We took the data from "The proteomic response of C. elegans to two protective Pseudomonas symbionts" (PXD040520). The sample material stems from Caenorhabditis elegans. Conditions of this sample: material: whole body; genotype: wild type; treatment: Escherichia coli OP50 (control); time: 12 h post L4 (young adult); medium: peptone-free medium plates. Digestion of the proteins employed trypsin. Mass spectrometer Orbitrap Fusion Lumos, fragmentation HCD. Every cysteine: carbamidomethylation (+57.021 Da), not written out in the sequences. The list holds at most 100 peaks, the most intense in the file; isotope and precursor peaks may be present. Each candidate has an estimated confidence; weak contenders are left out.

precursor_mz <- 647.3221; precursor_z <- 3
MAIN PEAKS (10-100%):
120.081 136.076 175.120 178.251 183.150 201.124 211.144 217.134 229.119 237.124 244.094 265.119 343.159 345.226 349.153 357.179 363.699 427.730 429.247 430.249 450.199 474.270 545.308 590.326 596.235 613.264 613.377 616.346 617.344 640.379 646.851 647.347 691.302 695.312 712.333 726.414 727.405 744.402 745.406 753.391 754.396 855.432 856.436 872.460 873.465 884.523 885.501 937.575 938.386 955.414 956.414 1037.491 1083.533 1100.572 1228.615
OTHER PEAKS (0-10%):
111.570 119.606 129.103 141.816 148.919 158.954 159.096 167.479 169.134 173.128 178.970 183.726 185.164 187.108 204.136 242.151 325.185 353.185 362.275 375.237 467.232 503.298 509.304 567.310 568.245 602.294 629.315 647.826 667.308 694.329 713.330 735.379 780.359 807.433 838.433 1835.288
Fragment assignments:
175.120 y1 +R
345.226 y3 +GL
474.270 y4 +E
545.308 y5 +A
616.346 y6 +A
744.402 y7 +Q
872.460 y8 +Q
1100.572 y10 +DI
838.433 y15++
265.119 b2 +TY
450.199 b4 +AN
613.264 b5 +Y
712.333 b6 +V
955.414 b8 +QD
363.699 y7-H2O++
855.432 y8-NH3
427.730 y8-H2O++
1083.533 y10-NH3
596.235 b5-NH3
694.329 b6-H2O
695.312 b6-NH3
938.386 b8-NH3
237.124 a2
201.124 int(DI-CO)
229.119 int(DI)
242.151 int(IQ)
244.094 int(QD)
349.153 int(YAN)
357.179 int(QDI)
136.076 immonium Y
617.344 y6 13C
713.330 b6 13C
745.406 y7 13C
856.436 y8-NH3 13C
873.465 y8 13C
956.414 b8 13C
Hits:
  TYANYVQDIQQAAEGLR - 0.99
Modifications: none; Molecular formula: C84H130N24O29; Mass error: +0.5 ppm; Cleavages seen: 13 of 16; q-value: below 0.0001; Neutral mass: 1938.944 Da; Order not fixed by the main ion series: T1-Y2, A3-N4, G15-L16